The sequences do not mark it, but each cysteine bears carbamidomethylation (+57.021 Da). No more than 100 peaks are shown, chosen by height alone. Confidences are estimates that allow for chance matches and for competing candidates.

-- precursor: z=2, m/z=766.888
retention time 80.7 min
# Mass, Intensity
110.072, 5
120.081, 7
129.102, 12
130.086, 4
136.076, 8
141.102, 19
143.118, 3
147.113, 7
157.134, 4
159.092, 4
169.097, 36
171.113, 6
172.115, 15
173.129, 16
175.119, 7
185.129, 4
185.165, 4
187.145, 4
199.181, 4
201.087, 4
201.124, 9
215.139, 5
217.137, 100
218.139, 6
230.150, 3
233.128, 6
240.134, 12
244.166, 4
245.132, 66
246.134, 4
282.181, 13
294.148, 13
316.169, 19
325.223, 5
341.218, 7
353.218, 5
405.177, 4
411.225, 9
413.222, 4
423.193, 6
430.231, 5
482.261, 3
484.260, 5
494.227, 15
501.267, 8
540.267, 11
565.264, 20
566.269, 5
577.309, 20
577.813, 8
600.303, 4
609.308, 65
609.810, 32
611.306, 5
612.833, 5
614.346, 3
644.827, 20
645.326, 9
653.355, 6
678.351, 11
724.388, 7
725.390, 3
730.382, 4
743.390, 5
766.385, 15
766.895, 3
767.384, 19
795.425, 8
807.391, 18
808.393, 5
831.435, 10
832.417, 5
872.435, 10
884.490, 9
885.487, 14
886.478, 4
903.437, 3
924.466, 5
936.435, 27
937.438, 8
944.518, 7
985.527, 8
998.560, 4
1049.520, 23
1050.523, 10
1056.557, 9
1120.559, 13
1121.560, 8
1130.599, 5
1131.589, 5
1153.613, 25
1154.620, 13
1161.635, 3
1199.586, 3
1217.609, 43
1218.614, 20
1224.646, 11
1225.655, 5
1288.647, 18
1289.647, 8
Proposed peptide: MIAPALEEIAAEM[+15.9949]K
Reliability: very high, 99%
Explained intensity: 76%; Bond coverage: 12 of 13; Order not shown by the fragments: M1-I2
Assigned peaks:
217.137: a2
245.132: b2
609.308: y11^2+
1217.609: y11
169.097: AP internal
609.810: y11^2+ iso1
936.435: y8
1153.613: y11-CH4SO
1049.520: y9
577.309: y11-CH4SO^2+
1218.614: y11 iso1
644.827: y12^2+
565.264: y5
141.102: AP-CO internal
316.169: b3
1288.647: y12
807.391: y7
494.227: y4
1120.559: y10
282.181: IAP internal
294.148: y2
1154.620: y11-CH4SO iso1
240.134: APA internal
129.102: y1-H2O
1224.646: y12-CH4SO
678.351: y6
540.267: PALEE internal
872.435: y8-CH4SO
1050.523: y9 iso1
411.225: PALE internal
645.326: y12^2+ iso1
1056.557: y10-CH4SO
937.438: y8 iso1
1289.647: y12 iso1
1121.560: y10 iso1
985.527: y9-CH4SO
577.813: y11-CH4SO^2+ iso1
501.267: y5-CH4SO
147.113: y1
653.355: PALEEI internal
218.139: a2 iso1
423.193: y3
353.218: IAPA internal
430.231: y4-CH4SO
1225.655: y12-CH4SO iso1
484.260: b5
566.269: y5 iso1
743.390: y7-CH4SO
808.393: y7 iso1
185.129: IA internal
246.134: b2 iso1
201.087: AE internal
405.177: y3-H2O
413.222: b4
600.303: y11-H2O^2+
130.086: y1-NH3
157.134: IA-CO internal
230.150: y2-CH4SO

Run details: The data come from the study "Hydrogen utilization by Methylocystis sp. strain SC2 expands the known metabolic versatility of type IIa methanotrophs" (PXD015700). In terms of species, the sample is from Methylocystis hydrogenophila. The sample: strain: SC2; material: cells. enzyme=trypsin. Spectra were acquired on Q Exactive.